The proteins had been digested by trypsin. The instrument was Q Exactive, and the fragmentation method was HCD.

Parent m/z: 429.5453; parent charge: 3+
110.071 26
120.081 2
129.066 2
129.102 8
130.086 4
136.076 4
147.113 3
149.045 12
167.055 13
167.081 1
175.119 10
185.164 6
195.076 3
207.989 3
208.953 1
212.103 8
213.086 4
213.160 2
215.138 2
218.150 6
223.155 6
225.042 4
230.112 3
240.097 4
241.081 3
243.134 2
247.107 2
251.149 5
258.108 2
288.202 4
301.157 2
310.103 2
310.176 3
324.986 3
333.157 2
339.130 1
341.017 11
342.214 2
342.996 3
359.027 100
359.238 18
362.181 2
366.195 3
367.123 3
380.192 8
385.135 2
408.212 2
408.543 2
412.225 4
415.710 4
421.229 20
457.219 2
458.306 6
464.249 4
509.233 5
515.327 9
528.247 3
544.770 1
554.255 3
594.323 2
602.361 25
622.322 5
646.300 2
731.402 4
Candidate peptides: {"HLEELHAM[Oxidation]YK": "99%"}
PTMs: oxidation on M8
Elemental formula: C57H87N15O17S
Monoisotopic mass: 1285.6125 Da
Precursor mass error: +1.2 ppm
Share of listed intensity explained: 23%
Backbone bonds with an ion: 8 of 9
Order taken from the database: H1-L2
Ions assigned: imm. H (110.07) | y1-H2O (129.10) | b3 (380.19) | a2 (223.16) | b2 (251.15) | b4 (509.23) | b5 (622.32) | b7++ (415.71) | y4-CH4SO (464.25) | imm. Y (136.08) | y1-NH3 (130.09) | y1 (147.11) | y2 (310.18) | y4 (528.25) | y5++ (333.16) | a5 (594.32) | b3-H2O (362.18) | parent-CH4SO+++ 13C (408.54) | parent-CH4SO+++ (408.21) | y5-CH4SO++ (301.16)